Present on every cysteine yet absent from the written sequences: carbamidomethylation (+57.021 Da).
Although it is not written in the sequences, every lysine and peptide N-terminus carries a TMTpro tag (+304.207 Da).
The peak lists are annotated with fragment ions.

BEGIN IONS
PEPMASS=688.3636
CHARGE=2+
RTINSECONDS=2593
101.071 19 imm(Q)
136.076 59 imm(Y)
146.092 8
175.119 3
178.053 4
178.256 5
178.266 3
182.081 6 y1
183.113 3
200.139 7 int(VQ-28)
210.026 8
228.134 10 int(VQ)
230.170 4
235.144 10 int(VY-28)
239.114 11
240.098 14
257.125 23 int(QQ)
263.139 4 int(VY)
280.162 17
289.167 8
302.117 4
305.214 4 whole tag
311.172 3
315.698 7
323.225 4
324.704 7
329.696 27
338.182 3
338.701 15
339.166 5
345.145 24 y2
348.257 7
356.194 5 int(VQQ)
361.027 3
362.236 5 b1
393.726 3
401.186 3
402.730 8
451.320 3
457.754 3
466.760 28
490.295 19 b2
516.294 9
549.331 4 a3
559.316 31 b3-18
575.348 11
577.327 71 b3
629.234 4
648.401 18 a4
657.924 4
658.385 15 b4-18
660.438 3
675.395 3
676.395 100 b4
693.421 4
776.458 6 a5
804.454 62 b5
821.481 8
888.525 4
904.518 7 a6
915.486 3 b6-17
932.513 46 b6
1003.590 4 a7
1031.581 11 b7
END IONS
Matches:
#1 GQSVQQVYY [0.99]
Elemental formula: C56[13C]7H95N13[15N]2O19; Share of listed intensity explained: 68%; Backbone bonds with an ion: 8 of 8; Source protein: Myosin-6 (Myh6, Q02566); Residues: 415-423; Specificity: one end was not made by the enzyme

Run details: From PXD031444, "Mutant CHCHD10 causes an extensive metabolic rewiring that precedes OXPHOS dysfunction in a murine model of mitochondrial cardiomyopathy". Organism(s): Mus musculus. Recorded for this sample: material: heart. Peptides were produced with trypsin as the protease. Acquisition: HCD on Orbitrap Fusion Lumos.